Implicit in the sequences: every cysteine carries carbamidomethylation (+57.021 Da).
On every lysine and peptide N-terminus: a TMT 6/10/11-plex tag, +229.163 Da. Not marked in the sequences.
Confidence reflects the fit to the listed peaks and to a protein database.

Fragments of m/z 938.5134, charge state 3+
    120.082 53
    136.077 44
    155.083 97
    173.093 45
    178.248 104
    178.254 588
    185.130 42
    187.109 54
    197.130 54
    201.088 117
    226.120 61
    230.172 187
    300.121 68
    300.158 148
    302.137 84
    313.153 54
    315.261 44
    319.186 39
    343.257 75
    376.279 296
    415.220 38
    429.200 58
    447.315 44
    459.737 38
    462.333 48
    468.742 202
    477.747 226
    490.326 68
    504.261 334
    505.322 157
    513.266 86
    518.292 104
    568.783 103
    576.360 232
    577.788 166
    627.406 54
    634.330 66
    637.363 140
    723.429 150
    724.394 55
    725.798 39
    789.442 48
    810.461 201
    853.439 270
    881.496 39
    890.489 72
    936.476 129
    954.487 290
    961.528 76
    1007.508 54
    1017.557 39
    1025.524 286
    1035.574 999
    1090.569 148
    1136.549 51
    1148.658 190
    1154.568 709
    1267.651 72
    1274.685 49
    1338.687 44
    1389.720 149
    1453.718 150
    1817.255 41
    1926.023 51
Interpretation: IFM[+15.9949]SETAELADVILPGASFAEK (99%)
Elemental formula: C122[13C]8H207N25[15N]2O39S | Calculated monoisotopic mass: 2812.4974 Da | Matched intensity: 73% | Bonds covered: 19 of 21 | Protein match: Formate dehydrogenase, alpha subunit (Dhaf_1398, B8FNS9) | Location: 642-663 | Measured neutral mass: 2812.518 Da
Annotation:
1035.574,y8
1154.568,b8
376.279,y1
954.487,b6
1025.524,b7
853.439,b5
576.360,y3
810.461,y5
1148.658,y9
230.172,whole tag
505.322,y2
723.429,y4
1453.718,b11
1389.720,b11-CH4SO
300.158,internal LAD
1090.569,b8-CH4SO
637.363,b3
936.476,b6-H2O
201.088,internal AE
518.292,y8(2+)
155.083,internal PG
302.137,internal ETA
961.528,b7-CH4SO
343.257,b1
1267.651,b9
890.489,b6-CH4SO
490.326,b2
226.120,internal PGA
429.200,internal ELAD
724.394,b4
313.153,internal PGAS
1007.508,b7-H2O
120.082,imm. F
1136.549,b8-H2O
1274.685,b10-CH4SO
789.442,b5-CH4SO
462.333,a2
173.093,internal TA
315.261,a1
1338.687,b10
185.130,internal LA
881.496,y6
1017.557,y8-H2O
415.220,internal TAEL

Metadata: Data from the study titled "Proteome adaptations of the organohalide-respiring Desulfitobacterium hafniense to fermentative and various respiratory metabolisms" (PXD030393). The sample was sourced from Desulfitobacterium hafniense DCB-2. Conditions of this sample: strain: DCB-2; material: cells; extract: OFF-Gel peptide fraction; fraction: 01. Proteolysis was carried out with trypsin. Data were collected with HCD fragmentation on Orbitrap Fusion Lumos.